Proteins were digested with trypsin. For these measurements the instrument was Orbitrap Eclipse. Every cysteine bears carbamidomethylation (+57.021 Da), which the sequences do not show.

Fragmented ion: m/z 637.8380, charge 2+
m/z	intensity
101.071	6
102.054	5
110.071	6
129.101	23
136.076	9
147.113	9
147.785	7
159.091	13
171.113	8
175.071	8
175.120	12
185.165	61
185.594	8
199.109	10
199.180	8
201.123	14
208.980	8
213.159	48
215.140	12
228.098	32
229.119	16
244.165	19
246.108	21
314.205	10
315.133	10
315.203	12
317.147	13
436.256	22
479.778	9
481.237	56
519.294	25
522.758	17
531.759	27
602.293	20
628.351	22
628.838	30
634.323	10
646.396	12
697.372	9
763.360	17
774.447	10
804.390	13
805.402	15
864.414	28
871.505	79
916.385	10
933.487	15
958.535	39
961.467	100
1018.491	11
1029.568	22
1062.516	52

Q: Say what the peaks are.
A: y1 +K = 147.113, y2 +P = 244.165, y3 +A = 315.203, y6 +FAL = 646.396, y7 +Q = 774.447, y8 +P = 871.505, y8(2+) = 436.256, y9 +S = 958.535, y9(2+) = 479.778, y10 +A = 1029.568, b2 +SS = 175.071, b3 +A = 246.108, b4 +A = 317.147, y1-H2O = 129.101, b3-H2O = 228.098, parent-H2O(2+) = 628.838, Q immonium = 101.071

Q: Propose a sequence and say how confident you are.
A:
- SSAASPQFALAPK: 99%

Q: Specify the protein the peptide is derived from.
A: Uncharacterized protein (TGME49_268260, S8F0U0), residues 616 to 628.

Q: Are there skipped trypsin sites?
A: There are none.

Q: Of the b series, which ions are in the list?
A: b2, b3 and b4.